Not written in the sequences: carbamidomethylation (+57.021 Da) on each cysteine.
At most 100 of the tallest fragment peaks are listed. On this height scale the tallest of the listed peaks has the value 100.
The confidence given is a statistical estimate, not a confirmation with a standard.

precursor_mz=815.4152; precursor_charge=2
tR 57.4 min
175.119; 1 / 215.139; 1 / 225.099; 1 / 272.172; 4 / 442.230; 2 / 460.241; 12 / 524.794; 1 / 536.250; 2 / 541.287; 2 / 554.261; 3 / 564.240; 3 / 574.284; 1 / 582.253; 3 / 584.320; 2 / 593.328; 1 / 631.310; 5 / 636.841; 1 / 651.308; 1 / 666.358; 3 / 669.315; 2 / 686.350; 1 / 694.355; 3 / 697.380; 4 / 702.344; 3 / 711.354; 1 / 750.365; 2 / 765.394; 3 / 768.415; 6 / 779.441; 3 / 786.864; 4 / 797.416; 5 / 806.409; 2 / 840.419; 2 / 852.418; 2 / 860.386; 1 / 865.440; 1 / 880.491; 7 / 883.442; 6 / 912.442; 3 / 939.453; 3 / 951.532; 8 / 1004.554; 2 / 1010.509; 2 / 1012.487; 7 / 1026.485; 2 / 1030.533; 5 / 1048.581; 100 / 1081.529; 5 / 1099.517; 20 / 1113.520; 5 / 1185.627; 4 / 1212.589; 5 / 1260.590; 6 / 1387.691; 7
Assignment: LEN[Deamidated]SHPATLYQTVR, almost certain
PTMs: deamidation on N3
Formula: C71H112N20O24
Calculated monoisotopic mass: 1628.8158 Da
Bond coverage: 9 of 13
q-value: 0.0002
Neutral mass: 1628.816 Da
Peak identities: 175.119 y1, 666.358 y5, 779.441 y6, 880.491 y7, 951.532 y8, 1048.581 y9, 524.794 y9²⁺, 593.328 y10²⁺, 636.841 y11²⁺, 1387.691 y12, 694.355 y12²⁺, 582.253 b5, 584.320 y10-H2O²⁺, 750.365 y13-NH3²⁺, 564.240 b5-H2O, 215.139 a2, 554.261 a5, 806.409 prec-H2O²⁺, 225.099 int. SH

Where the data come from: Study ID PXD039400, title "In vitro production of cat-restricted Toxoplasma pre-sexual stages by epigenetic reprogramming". The study covers Homo sapiens and Toxoplasma gondii RH. Sample details: strain: RH AP2XII-1 mAID / AP2XI-2 mAID; material: infected human foreskin fibroblast cells; genotype: AP2XII-1 and AP2XI-2 conditional double knockdown (auxin-inducible degron); treatment: indole-3-acetic acid (AP2 depletion); time: 48 h; medium: DMEM with 10% fetal bovine serum. Digestion: trypsin. Analysis was carried out on Q Exactive HF.